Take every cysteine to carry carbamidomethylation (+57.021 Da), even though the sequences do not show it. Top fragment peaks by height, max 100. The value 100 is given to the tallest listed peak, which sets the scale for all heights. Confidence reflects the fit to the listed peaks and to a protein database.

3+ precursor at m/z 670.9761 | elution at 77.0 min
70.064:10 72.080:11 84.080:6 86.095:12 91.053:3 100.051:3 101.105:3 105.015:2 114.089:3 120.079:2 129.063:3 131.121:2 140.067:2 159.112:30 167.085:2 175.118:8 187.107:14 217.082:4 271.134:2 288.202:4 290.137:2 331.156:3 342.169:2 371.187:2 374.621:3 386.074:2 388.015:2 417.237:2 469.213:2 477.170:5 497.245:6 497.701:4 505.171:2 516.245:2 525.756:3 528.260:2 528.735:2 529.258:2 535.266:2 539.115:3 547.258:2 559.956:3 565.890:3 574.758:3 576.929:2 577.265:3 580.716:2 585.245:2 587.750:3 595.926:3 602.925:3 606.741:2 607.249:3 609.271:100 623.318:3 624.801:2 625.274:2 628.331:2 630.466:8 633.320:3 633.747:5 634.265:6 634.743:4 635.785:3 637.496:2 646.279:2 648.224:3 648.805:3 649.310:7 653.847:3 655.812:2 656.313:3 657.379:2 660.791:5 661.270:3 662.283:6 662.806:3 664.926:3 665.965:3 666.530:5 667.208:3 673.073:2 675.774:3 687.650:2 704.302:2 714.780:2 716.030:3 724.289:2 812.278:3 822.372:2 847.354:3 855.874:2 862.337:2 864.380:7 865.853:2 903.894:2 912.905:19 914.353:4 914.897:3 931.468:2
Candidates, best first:
  SVPPWQEVGFYHEELR plus a potassium ion in place of a proton (+37.956 Da), site not determined, probability 0.90
Observed mass: 2009.906 Da
Peak annotations: y1 +R (175.12), y2 +L (288.20), y7++ (497.25), y8++ +G (525.76), y13++ (864.38), y14++ +P (912.91), b2 +SV (187.11), b7 (862.34), y4-NH3 (529.26), y13-NH3++ (855.87), y14-H2O++ (903.89), a2 (159.11), immonium P (70.06), immonium V (72.08), immonium L/I (86.10), immonium F (120.08)

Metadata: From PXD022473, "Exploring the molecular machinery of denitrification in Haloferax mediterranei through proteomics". Origin (species): Haloferax mediterranei ATCC 33500. Protein cleavage by trypsin. The data were collected using CID fragmentation.